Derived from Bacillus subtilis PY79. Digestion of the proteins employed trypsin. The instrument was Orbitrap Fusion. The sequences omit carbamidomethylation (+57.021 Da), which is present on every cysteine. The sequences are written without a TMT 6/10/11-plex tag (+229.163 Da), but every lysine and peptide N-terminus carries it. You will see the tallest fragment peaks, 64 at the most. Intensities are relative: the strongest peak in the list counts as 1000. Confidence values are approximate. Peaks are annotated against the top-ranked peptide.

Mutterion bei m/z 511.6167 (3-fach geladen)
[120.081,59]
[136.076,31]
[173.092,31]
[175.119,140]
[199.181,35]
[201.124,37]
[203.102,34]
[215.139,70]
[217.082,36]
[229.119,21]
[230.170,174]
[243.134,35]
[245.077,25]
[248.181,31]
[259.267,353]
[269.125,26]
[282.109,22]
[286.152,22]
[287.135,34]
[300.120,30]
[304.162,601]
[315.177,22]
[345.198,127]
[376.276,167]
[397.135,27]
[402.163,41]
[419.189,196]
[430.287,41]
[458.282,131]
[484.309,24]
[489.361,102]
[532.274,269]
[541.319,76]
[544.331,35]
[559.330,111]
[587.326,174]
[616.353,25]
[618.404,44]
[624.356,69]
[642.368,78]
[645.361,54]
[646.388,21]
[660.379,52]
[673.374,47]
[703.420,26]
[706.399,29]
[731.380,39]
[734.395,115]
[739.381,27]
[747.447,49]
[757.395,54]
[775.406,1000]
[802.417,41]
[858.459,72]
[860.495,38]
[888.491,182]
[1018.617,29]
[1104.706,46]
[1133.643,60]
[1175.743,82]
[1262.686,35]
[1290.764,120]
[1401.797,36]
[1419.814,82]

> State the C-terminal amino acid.
That is arginine (R).

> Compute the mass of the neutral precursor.
The value is 1531.828 Da, the product of (m/z − 1.00728) and 3.

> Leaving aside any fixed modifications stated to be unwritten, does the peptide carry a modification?
Modified: yes (deamidation on N9).

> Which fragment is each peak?
175.12 y_1+ +R, 304.16 y_2+ +E, 419.19 y_3+ +N[Deamidated], 532.27 y_4+ +I, 645.36 y_5+ +I, 345.20 b_1+ +D, 458.28 b_2+ +L, 559.33 b_3+ +T, 660.38 b_4+ +T, 775.41 b_5+ +D, 888.49 b_6+ +L, 286.15 y_2-H2O+, 287.14 y_2-NH3+, 402.16 y_3-NH3+, 541.32 b_3-H2O+, 642.37 b_4-H2O+, 757.40 b_5-H2O+, 430.29 a_2+, 860.50 a_6+, 201.12 int(DL-CO), 203.10 int(TT), 215.14 int(LT), 217.08 int(TD), 229.12 int(DL), 245.08 int(N[Deamidated]E), 230.17 tag ion

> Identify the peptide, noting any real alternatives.
#1 DLTTDLIIN[Deamidated]ER [99%]